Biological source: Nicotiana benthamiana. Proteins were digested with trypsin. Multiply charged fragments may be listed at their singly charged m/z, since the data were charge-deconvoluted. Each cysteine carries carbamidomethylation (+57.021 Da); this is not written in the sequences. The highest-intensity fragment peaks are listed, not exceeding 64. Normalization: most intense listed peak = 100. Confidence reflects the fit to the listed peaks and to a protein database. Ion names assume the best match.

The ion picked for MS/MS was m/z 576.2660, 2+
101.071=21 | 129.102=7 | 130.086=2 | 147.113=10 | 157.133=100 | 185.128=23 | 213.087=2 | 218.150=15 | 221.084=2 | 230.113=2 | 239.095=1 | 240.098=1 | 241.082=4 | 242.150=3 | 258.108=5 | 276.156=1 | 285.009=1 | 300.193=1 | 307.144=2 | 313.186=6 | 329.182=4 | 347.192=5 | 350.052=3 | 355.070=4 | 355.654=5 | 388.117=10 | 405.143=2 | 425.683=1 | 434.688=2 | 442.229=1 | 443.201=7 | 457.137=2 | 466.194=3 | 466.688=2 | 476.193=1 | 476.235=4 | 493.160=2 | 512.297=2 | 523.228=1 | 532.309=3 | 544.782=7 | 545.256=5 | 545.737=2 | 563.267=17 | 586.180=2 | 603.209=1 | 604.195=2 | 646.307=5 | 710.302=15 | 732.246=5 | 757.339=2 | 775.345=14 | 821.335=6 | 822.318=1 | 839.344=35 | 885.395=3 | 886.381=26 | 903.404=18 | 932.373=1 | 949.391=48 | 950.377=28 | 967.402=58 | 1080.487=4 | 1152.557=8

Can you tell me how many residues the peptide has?
Residue count: 10.

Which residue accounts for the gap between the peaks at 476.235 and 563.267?
With a residue mass of 87.032, serine (S) matches the gap of 87.032.

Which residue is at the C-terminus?
Lysine (K)

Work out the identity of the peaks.
147.113 → y1
218.150 → y2
347.192 → y3
476.235 → y4
563.267 → y5
710.302 → y6
355.654 → y6++
839.344 → y7
967.402 → y8
1080.487 → y9
185.128 → b2
313.186 → b3
442.229 → b4
129.102 → y1-H2O
130.086 → y1-NH3
329.182 → y3-H2O
545.256 → y5-H2O
646.307 → y6-CH4SO
775.345 → y7-CH4SO
821.335 → y7-H2O
822.318 → y7-NH3
903.404 → y8-CH4SO
949.391 → y8-H2O
950.377 → y8-NH3
157.133 → a2
230.113 → internal-QE-CO
240.098 → internal-QE-H2O
242.150 → internal-IQ
258.108 → internal-QE
405.143 → internal-QEM(+15.99)
493.160 → internal-EM(+15.99)SE
101.071 → immonium Q

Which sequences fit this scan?
AIQEM(+15.99)SEEAK [firm, 99%]

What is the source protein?
Uncharacterized protein LOC104235063 (LOC104235063, A0A1U7XBM4, Nicotiana sylvestris), residues 343 to 352; the same sequence is also encoded elsewhere (other genes: 2).

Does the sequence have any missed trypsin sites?
None.

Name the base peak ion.
Peak m/z 157.133 -> a2: the first 2 residues (AI), charge 1+, minus CO.

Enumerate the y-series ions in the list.
y1, y2, y3, y4, y5, y6, y7, y8 and y9.